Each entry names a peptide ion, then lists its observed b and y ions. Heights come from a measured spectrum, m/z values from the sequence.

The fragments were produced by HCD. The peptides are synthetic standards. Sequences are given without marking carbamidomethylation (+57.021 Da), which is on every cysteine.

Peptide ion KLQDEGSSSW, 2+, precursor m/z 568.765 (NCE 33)
205.0972;100 <y1>
242.1863;3 <b2>
292.1292;38 <y2>
307.6609;1 <b5^2>
336.1716;1 <b6^2>
370.2449;7 <b3>
379.1612;2 <y3>
485.2718;6 <b4>
614.3144;4 <b5>
671.3359;4 <b6>
758.3679;7 <b7>
845.4000;6 <b8>
932.4319;10 <b9>

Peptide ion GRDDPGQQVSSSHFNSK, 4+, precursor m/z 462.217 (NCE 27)
147.1128;4 <y1>
222.5955;5 <b4^2>
234.1448;6 <y2>
271.1219;16 <b5^2>
299.6326;76 <b6^2>
316.6612;4 <y5^2>
329.1568;3 <b3>
348.1878;7 <y3>
360.1772;7 <y6^2>
363.6619;41 <b7^2>
374.1842;2 <y10^3>
403.6932;14 <y7^2>
416.8704;3 <y11^3>
427.6912;16 <b8^2>
444.1837;100 <b4>
447.2092;85 <y8^2>
468.2285;12 <y13^3>
477.2254;4 <b9^2>
495.2562;15 <y4>
496.7434;66 <y9^2>
541.2365;10 <b5>
560.7727;26 <y10^2>
598.2579;61 <b6>
607.7734;19 <b12^2>
624.8020;4 <y11^2>
632.3151;9 <y5>
653.3127;6 <y12^2>
719.3471;9 <y6>
726.3165;22 <b7>
806.3792;13 <y7>
854.3751;8 <b8>
893.4112;33 <y8>
992.4796;4 <y9>

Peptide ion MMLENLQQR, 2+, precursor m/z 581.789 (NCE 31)
175.1190;8 <y1>
263.0883;42 <b2>
303.1775;9 <y2>
376.1723;9 <b3>
431.2361;19 <y3>
450.7485;3 <y7^2>
505.2149;2 <b4>
516.2687;2 <y8^2>
544.3202;12 <y4>
658.3631;47 <y5>
732.3419;2 <b6>
787.4057;67 <y6>
900.4897;100 <y7>
1031.5303;21 <y8>

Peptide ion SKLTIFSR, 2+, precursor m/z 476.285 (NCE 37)
175.1190;17 <y1>
216.1343;38 <b2>
262.1510;6 <y2>
329.2183;17 <b3>
409.2194;19 <y3>
430.2660;2 <b4>
432.7687;2 <y7^2>
522.3035;25 <y4>
623.3511;89 <y5>
736.4352;100 <y6>

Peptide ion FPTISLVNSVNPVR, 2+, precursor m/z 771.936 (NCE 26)
175.1190;9 <y1>
245.1284;21 <b2>
346.1761;28 <b3>
371.2401;24 <y3>
459.2602;17 <b4>
485.2831;16 <y4>
546.2922;19 <b5>
584.3515;9 <y5>
659.3763;8 <b6>
671.3835;18 <y6>
698.4014;63 <y13^2>
758.4447;11 <b7>
785.4265;57 <y7>
884.4948;61 <y8>
997.5789;39 <y9>
1058.5880;6 <b10>
1084.6110;100 <y10>
1172.6310;7 <b11>
1197.6949;24 <y11>
1298.7427;32 <y12>